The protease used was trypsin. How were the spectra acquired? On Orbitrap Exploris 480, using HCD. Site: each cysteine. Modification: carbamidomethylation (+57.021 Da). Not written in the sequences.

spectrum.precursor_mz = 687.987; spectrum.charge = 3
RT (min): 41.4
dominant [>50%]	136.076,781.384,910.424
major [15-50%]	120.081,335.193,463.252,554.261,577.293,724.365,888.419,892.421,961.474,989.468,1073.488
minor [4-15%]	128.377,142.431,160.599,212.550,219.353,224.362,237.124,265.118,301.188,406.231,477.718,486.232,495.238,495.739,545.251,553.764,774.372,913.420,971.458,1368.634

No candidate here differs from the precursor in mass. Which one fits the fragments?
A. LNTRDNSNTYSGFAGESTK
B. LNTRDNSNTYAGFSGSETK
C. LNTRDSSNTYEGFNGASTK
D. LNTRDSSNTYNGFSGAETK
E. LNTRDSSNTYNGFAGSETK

C - LNTRDSSNTYEGFNGASTK. b and y ions matched: 1 for A, 0 for B, 12 for C, 6 for D and 6 for E.

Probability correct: 0.99
Marked peaks: 335.19 (y3) | 406.23 (y4) | 463.25 (y5) | 577.29 (y6) | 724.37 (y7) | 781.38 (y8) | 910.42 (y9) | 1073.49 (y10) | 774.37 (b7) | 888.42 (b8) | 989.47 (b9) | 495.24 (b9(2+)) | 892.42 (y9-H2O) | 971.46 (b9-H2O) | 486.23 (b9-H2O(2+)) | 301.19 (a3) | 961.47 (a9) | 237.12 (TY-CO internal) | 265.12 (TY internal) | 120.08 (imm(F)) | 136.08 (imm(Y)) | 495.74 (b9(2+)+i)